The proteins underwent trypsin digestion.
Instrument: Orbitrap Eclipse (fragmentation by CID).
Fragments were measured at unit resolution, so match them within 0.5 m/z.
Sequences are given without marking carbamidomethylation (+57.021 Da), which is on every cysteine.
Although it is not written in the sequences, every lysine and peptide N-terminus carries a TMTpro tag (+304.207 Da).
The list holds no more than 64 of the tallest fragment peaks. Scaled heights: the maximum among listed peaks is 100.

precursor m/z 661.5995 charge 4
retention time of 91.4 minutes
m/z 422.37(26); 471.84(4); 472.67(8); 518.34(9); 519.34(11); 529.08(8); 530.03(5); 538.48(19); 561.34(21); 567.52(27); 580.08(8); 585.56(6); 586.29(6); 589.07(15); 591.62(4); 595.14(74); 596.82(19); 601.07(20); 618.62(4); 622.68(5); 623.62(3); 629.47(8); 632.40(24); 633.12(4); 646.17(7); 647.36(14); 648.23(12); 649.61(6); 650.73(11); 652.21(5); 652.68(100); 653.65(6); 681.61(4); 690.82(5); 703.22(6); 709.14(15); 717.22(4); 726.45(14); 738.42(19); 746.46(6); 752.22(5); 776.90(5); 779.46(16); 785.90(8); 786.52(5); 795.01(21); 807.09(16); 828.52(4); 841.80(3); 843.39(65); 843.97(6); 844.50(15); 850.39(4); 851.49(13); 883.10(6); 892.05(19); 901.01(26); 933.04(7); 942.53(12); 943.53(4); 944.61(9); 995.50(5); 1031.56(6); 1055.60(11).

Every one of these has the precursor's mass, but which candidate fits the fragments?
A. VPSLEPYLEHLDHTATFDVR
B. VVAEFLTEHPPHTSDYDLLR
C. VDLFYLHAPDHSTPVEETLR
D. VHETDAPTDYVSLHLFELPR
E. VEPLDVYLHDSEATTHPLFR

The answer is C.

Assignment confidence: confident, 99%
Labelled peaks: y7²⁺ 422.37, y4 518.34, b2 519.34, b7²⁺ 596.82, b3 632.40, y5 647.36, y12²⁺ 690.82, y13²⁺ 726.45, b10²⁺ 738.42, y6 746.46, b4 779.46, y14²⁺ 795.01, b11²⁺ 807.09, y7 843.39, y15²⁺ 851.49, b13-H2O²⁺ 892.05, b13²⁺ 901.01, y16²⁺ 933.04, b5 942.53, b5 M+1 943.53, y8 944.61, y9 1031.56, b6 1055.60